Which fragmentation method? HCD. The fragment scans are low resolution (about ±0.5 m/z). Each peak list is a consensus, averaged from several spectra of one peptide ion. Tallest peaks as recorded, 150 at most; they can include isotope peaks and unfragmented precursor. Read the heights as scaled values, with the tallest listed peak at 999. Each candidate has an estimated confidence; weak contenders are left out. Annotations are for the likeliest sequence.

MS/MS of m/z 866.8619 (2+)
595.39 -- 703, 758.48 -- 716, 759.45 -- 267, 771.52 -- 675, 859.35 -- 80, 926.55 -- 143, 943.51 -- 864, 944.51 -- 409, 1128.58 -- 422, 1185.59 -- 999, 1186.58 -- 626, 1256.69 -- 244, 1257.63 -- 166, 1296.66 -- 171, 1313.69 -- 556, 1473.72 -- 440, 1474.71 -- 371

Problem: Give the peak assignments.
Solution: 1185.59 y11, 943.51 y8, 758.48 y6, 595.39 y5, 1186.58 y11 13C, 1313.69 y13, 1473.72 y14, 1128.58 y10, 944.51 y8 13C, 1474.71 y14 13C, 759.45 y6 13C, 1256.69 y12, 1296.66 y13-NH3, 1257.63 y12 13C, 926.55 y8-NH3

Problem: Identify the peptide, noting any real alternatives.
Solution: VC(cam)C(cam)GAGGQGQYGYNNK
ID confidence: 99%

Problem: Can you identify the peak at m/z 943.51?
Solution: The ion y8 gives the peak at m/z 943.51; it corresponds to the last 8 residues (GQYGYNNK), charge 1+.